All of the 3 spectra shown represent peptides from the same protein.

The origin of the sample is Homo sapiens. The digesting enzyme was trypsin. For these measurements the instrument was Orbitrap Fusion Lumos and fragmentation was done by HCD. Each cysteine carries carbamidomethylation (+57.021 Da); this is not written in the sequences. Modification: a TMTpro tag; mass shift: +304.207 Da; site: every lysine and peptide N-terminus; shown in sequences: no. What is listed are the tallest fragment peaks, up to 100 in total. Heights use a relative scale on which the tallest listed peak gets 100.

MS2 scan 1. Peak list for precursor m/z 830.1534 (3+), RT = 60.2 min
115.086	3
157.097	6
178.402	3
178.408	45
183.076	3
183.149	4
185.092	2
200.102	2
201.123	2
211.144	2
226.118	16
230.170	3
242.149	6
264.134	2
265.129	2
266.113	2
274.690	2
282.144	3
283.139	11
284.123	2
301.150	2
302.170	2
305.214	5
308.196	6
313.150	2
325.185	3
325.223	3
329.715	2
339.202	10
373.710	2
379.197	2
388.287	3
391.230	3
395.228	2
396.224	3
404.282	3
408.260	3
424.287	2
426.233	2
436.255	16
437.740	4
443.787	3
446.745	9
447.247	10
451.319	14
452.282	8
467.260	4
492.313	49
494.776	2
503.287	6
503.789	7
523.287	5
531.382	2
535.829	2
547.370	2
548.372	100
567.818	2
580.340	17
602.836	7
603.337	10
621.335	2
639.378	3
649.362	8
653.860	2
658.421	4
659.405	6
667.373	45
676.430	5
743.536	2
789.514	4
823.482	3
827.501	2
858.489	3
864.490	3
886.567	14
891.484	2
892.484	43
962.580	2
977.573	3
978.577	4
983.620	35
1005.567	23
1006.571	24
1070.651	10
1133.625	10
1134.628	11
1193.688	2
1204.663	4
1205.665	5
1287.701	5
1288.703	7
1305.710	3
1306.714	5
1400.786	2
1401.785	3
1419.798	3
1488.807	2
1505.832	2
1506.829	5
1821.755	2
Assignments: 451.319: y1, 548.372: y2, 274.690: y2++, 676.430: y3, 789.514: y4, 886.567: y5, 443.787: y5++, 983.620: y6, 492.313: y6++, 1070.651: y7, 535.829: y7++, 452.282: b1, 580.340: b2, 667.373: b3, 892.484: b5, 1005.567: b6, 1133.625: b7, 1204.663: b8, 1305.710: b9, 1505.832: b11, 658.421: y3-H2O, 659.405: y3-NH3, 649.362: b3-H2O, 1287.701: b9-H2O, 1400.786: b10-H2O, 1488.807: b11-NH3, 424.287: a1, 639.378: a3, 864.490: a5, 977.573: a6, 157.097: SP-CO internal, 183.149: PL-CO internal, 185.092: SP internal, 200.102: QA internal, 201.123: IS internal, 211.144: PL internal, 226.118: PQ internal, 242.149: QI internal, 264.134: SPP-H2O internal, 282.144: SPP internal, 283.139: QAT-H2O internal, 301.150: QAT internal, 302.170: TIS internal, 308.196: PPL internal, 313.150: QSP internal, 339.202: PQI internal, 395.228: ISPP internal, 426.233: SPQI internal, 436.255: PPLQ internal, 467.260: PQIQ internal, 305.214: whole tag, 1006.571: b6 iso1, 1134.628: b7 iso1, 1205.665: b8 iso1, 1288.703: b9-H2O iso1, 1401.785: b10-H2O iso1
Assignment: FQSPQIQATISPPLQPK
Match probability: 0.99
Other contenders: none

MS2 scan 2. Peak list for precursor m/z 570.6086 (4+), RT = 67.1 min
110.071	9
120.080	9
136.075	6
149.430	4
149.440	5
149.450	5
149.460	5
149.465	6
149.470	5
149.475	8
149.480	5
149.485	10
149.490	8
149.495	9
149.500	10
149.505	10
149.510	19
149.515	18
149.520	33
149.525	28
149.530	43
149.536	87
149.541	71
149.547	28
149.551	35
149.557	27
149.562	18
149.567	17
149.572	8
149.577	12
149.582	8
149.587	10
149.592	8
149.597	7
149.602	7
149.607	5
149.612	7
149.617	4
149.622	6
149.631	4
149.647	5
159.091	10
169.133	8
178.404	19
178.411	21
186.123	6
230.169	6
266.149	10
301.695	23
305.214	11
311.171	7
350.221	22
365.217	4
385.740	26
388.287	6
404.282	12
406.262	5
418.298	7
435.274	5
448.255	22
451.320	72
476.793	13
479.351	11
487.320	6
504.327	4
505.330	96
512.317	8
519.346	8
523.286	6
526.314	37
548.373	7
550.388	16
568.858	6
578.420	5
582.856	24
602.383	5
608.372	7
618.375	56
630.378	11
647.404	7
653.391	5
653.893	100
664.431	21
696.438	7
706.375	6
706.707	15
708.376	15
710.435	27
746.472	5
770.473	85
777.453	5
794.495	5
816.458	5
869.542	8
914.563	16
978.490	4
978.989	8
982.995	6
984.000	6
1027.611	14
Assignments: 451.320: y1, 550.388: y2, 664.431: y3, 487.320: y6++, 418.298: b1, 519.346: b2, 914.563: b6, 526.314: b7++, 582.856: b8++, 618.375: b9++, 653.893: b10++, 710.435: b11++, 647.404: y3-NH3, 746.472: y4-NH3, 311.171: PVN internal, 110.071: imm. H, 305.214: whole tag
Assignment: LTPLGQHLAALPVNVK
Match probability: 0.99
Other contenders: none

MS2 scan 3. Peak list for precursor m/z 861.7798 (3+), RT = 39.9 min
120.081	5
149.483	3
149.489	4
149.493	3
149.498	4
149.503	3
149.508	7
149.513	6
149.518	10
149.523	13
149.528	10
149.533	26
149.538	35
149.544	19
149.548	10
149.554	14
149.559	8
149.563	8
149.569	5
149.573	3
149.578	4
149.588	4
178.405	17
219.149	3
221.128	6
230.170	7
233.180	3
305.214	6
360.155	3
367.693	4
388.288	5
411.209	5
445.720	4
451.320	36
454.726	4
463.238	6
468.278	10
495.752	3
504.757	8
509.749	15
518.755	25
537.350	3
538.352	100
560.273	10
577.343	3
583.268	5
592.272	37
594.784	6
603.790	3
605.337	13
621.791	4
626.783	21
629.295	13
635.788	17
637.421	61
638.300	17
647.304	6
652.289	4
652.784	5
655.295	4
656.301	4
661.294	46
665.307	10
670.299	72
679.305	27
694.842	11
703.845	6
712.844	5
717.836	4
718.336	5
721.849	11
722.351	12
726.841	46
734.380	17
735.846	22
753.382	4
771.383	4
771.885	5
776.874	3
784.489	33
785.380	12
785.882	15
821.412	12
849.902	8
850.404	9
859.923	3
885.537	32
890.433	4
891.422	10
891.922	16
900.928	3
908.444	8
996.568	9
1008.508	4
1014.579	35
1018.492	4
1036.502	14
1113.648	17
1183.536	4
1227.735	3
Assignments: 451.320: y1, 538.352: y2, 637.421: y3, 784.489: y4, 885.537: y5, 1014.579: y6, 1113.648: y7, 468.278: b1, 605.337: b2, 734.380: b3, 367.693: b3++, 821.412: b4, 411.209: b4++, 908.444: b5, 454.726: b5++, 1036.502: b6, 518.755: b6++, 1183.536: b7, 592.272: b7++, 635.788: b8++, 679.305: b9++, 735.846: b10++, 785.380: b11++, 849.902: b12++, 996.568: y6-H2O, 890.433: b5-H2O, 445.720: b5-H2O++, 1018.492: b6-H2O, 509.749: b6-H2O++, 583.268: b7-H2O++, 626.783: b8-H2O++, 670.299: b9-H2O++, 726.841: b10-H2O++, 776.874: b11-NH3++, 891.422: b13-H2O++, 577.343: a2, 1008.508: a6, 120.081: imm. F, 305.214: whole tag, 785.882: b11++ iso1, 850.404: b12++ iso1, 891.922: b13-H2O++ iso1
Assignment: YHESSQM(ox)SSLVETFVSK
Match probability: 0.99
Other contenders: none

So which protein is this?
ATP-dependent RNA helicase DHX29 (DHX29, Q7Z478).

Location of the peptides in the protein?
FQSPQIQATISPPLQPK (190-206), YHESSQMSSLVETFVSK (956-972), LTPLGQHLAALPVNVK (1066-1081).

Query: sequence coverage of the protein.
Covered residues: 50/1369 (4%).